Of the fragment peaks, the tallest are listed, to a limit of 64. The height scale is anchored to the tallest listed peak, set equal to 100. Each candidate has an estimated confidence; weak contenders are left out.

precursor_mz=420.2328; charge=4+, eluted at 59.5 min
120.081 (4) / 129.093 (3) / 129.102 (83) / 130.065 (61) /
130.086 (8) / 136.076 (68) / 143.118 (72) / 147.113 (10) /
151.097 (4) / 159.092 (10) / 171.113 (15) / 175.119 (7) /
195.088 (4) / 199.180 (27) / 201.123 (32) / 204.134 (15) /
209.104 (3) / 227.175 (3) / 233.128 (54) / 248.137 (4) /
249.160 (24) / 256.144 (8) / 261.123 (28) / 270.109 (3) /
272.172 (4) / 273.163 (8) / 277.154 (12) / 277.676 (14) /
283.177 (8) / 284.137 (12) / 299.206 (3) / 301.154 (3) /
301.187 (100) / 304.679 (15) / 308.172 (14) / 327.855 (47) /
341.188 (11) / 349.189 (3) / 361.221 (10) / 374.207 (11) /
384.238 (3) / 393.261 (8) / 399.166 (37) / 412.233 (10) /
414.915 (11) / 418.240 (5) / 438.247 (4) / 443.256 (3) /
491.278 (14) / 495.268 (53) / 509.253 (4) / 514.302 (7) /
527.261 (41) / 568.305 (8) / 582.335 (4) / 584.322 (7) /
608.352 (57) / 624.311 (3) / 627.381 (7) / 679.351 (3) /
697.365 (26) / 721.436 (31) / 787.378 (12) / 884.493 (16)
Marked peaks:
- 129.102: y1-H2O
- 130.086: y1-NH3
- 136.076: imm. Y
- 143.118: a2
- 147.113: y1
- 151.097: y3++
- 159.092: imm. W
- 171.113: b2
- 195.088: int(GH)
- 199.180: int(LI-CO)
- 204.134: y2
- 227.175: int(LI)
- 233.128: int(PY-CO)
- 248.137: y5++
- 249.160: int(YL-CO)
- 256.144: int(PW-CO)
- 261.123: int(PY)
- 277.154: int(YL)
- 283.177: y3-H2O
- 284.137: int(PW)
- 299.206: b3
- 301.187: y3
- 304.679: y6++
- 308.172: int(IGH)
- 327.855: y9+++
- 349.189: b6++
- 361.221: y7++
- 374.207: int(PYL)
- 399.166: int(PWD)
- 412.233: int(KPW)
- 438.247: y4
- 491.278: y9++
- 495.268: y5
- 527.261: int(KPWD)
- 582.335: b5
- 608.352: y6
- 679.351: b6-H2O
- 697.365: b6
- 721.436: y7
- 884.493: y8
Possible peptides:
1. GLKPWDPYLIGHPGK | 0.99
Modifications: none
Molecular formula: C81H120N20O19
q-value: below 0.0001
Protein: ATP-binding protein (Pden_2087, A1B3T5)
Position in protein: 215-229
Taxon: Paracoccus denitrificans
Precursor neutral mass: 1676.902 Da
Residues the ladder does not order: G1-L2, P4-W5

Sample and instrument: The sample material stems from Paracoccus denitrificans SD1. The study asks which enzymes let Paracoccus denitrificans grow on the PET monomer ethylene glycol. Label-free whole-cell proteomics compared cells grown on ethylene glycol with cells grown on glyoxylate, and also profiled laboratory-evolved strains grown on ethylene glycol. Recorded for this sample: material: cells. Peptides were generated by digestion with trypsin. Which instrument and fragmentation? Orbitrap Exploris 480 and HCD.